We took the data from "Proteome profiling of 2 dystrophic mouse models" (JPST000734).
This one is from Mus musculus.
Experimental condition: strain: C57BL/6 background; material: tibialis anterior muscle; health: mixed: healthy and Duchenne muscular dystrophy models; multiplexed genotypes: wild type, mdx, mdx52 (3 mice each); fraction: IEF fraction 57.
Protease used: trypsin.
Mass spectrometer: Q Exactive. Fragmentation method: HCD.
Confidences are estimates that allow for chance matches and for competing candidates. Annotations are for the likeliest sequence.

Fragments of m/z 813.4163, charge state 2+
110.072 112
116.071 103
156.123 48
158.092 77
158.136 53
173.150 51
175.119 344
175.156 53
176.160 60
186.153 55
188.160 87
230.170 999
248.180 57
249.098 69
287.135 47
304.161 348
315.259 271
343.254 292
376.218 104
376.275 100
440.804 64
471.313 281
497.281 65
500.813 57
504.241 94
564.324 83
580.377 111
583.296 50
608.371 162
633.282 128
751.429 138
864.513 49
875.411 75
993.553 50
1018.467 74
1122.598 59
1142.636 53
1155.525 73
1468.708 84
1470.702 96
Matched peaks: y1 at 175.119; y2 at 304.161; y4 at 504.241; y5 at 633.282; y7 at 875.411; y8 at 1018.467; y9 at 1155.525; b1 at 343.254; b2 at 471.313; b3 at 608.371; b4 at 751.429; b5 at 864.513; b6 at 993.553; b6 2+ at 497.281; b7 at 1122.598; y1-NH3 at 158.092; y2-NH3 at 287.135; a1 at 315.259; a3 at 580.377; Imm-H at 110.072; tag ion at 230.170
Leading candidate: [TMT6plex]-IQHE[Methyl]LEEAEER (0.45); else [TMT6plex]-LQHE[Methyl]LEEAEER (0.45)
These differ only by I and L, which have the same mass.